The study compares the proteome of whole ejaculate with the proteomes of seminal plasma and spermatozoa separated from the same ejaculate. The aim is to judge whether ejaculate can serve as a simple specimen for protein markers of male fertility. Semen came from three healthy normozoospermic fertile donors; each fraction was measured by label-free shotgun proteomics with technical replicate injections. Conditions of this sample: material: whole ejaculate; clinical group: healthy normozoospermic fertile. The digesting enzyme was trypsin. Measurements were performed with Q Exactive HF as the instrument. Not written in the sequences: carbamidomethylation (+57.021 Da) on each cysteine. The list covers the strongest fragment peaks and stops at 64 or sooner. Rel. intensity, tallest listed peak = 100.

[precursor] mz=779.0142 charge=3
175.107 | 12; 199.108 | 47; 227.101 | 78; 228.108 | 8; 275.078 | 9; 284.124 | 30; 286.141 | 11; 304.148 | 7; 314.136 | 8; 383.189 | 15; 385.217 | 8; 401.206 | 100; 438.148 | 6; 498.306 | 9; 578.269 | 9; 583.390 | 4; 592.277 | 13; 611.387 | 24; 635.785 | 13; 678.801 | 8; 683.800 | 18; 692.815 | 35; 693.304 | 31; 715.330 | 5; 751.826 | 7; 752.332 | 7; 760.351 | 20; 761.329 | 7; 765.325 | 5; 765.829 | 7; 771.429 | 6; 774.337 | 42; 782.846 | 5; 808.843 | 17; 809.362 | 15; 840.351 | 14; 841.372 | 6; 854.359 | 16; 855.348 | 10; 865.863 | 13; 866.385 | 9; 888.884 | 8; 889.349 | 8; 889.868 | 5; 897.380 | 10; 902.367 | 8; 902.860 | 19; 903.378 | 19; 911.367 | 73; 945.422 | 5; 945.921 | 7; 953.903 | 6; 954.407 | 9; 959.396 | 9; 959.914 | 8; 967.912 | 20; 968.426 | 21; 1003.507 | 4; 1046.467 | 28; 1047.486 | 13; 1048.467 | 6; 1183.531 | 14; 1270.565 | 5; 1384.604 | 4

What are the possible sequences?
RVELICCDHSNYCNLPEGV (confidence 99%)

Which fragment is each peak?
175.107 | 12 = y2; 199.108 | 47 = internal PE-CO; 227.101 | 78 = internal PE; 228.108 | 8 = ?; 275.078 | 9 = internal CN; 284.124 | 30 = internal PEG; 286.141 | 11 = y3-H2O; 304.148 | 7 = y3; 314.136 | 8 = ?; 383.189 | 15 = y4-H2O; 385.217 | 8 = b3; 401.206 | 100 = y4; 438.148 | 6 = ?; 498.306 | 9 = b4; 578.269 | 9 = ?; 583.390 | 4 = a5; 592.277 | 13 = b9++; 611.387 | 24 = b5; 635.785 | 13 = b10++; 678.801 | 8 = ?; 683.800 | 18 = b11-H2O++; 692.815 | 35 = b11++; 693.304 | 31 = ?; 715.330 | 5 = ?; 751.826 | 7 = ?; 752.332 | 7 = ?; 760.351 | 20 = ?; 761.329 | 7 = ?; 765.325 | 5 = b12-H2O++; 765.829 | 7 = b12-NH3++; 771.429 | 6 = b6; 774.337 | 42 = b12++; 782.846 | 5 = ?; 808.843 | 17 = ?; 809.362 | 15 = ?; 840.351 | 14 = ?; 841.372 | 6 = ?; 854.359 | 16 = b13++; 855.348 | 10 = ?; 865.863 | 13 = ?; 866.385 | 9 = ?; 888.884 | 8 = ?; 889.349 | 8 = ?; 889.868 | 5 = ?; 897.380 | 10 = ?; 902.367 | 8 = b14-H2O++; 902.860 | 19 = b14-NH3++; 903.378 | 19 = ?; 911.367 | 73 = b14++; 945.422 | 5 = ?; 945.921 | 7 = ?; 953.903 | 6 = ?; 954.407 | 9 = ?; 959.396 | 9 = b15-NH3++; 959.914 | 8 = ?; 967.912 | 20 = b15++; 968.426 | 21 = ?; 1003.507 | 4 = ?; 1046.467 | 28 = b8; 1047.486 | 13 = ?; 1048.467 | 6 = ?; 1183.531 | 14 = b9; 1270.565 | 5 = b10; 1384.604 | 4 = b11